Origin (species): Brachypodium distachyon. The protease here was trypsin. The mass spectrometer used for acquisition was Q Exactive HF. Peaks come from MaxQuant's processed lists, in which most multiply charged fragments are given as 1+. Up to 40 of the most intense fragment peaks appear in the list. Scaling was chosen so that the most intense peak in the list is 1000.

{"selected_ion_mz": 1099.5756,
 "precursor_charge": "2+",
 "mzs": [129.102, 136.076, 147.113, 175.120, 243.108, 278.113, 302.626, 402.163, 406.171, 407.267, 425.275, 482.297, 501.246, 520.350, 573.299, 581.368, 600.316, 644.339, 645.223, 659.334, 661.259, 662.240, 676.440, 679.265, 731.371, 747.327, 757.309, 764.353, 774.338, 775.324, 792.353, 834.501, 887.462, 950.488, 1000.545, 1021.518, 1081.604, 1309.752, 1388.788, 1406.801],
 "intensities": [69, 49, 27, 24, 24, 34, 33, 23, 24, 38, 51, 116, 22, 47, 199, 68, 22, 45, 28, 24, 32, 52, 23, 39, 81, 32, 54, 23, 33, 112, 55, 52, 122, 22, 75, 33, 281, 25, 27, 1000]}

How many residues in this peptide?
It contains 22 residues.

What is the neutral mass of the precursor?
A neutral mass of 2197.137 Da follows from (m/z − 1.00728) × 2.

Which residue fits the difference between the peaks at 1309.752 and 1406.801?
The residue matching the gap of 97.049 is proline (P), residue mass 97.053.

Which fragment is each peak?
129.102 is y1-H2O, 136.076 is immonium Y, 147.113 is y1, 243.108 is internal NQ, 278.113 is b2, 402.163 is internal QGSE, 406.171 is b3, 407.267 is internal PPLV, 520.350 is internal PPLVI, 573.299 is y6, 644.339 is y7, 661.259 is b6-H2O, 662.240 is b6-NH3, 679.265 is b6, 731.371 is y8, 764.353 is a7, 774.338 is b7-H2O, 775.324 is b7-NH3, 792.353 is b7, 887.462 is y10, 1000.545 is y11, 1081.604 is y12-H2O, 1309.752 is y14, 1388.788 is y15-H2O, 1406.801 is y15

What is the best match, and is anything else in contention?
YNQGSEIPPLVIGVSAPQGSGK
Est. probability: 0.99

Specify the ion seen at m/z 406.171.
m/z 406.171 = b3; the first 3 residues (YNQ), charge 1+.

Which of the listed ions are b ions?
b2, b3, b6 and b7.

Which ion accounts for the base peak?
Ion: y15. m/z: 1406.801. Corresponds to the last 15 residues (PPLVIGVSAPQGSGK), charge 1+.

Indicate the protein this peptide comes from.
Phosphoribulokinase/uridine kinase domain-containing protein (LOC100840924, I1HQF4), residues 165 to 186.